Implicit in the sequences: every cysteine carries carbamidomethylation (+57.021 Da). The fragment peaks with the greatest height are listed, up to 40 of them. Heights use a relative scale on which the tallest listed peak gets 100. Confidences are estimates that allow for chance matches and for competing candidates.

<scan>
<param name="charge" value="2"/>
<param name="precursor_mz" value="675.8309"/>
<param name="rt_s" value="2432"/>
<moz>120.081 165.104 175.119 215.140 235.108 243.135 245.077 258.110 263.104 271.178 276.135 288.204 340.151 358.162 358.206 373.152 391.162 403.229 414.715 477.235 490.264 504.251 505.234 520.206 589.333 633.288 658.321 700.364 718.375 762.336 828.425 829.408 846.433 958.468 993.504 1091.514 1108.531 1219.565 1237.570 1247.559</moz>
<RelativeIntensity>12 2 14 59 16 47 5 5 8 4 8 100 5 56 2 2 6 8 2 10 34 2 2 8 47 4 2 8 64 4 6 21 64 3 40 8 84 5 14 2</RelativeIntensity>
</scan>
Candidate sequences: {"LEDFQEVSDLR": 0.99}
PTMs: none | Elemental formula: C58H91N15O22 | Calculated mass: 1349.6463 Da | Error: +0.7 ppm | Matched intensity: 97% | Bonds covered: 10 of 10 | Protein: Alpha-1,4-N-acetylglucosaminyltransferase (A4GNT, Q9UNA3) | Neutral mass: 1349.647 Da
Matched peaks:
175.119,y1
288.204,y2
403.229,y3
490.264,y4
589.333,y5
718.375,y6
846.433,y7
993.504,y8
1108.531,y9
1237.570,y10
243.135,b2
358.162,b3
505.234,b4
633.288,b5
762.336,b6
271.178,y2-NH3
700.364,y6-H2O
828.425,y7-H2O
829.408,y7-NH3
414.715,y7-H2O++
1219.565,y10-H2O
340.151,b3-H2O
215.140,a2
477.235,a4
235.108,internal-DF-CO
245.077,internal-ED
258.110,internal-QE
263.104,internal-DF
276.135,internal-FQ
391.162,internal-DFQ
520.206,internal-EDFQ
120.081,Imm-F

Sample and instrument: The sample analysed here came from Homo sapiens. Cleaved with trypsin. Frag. method: HCD.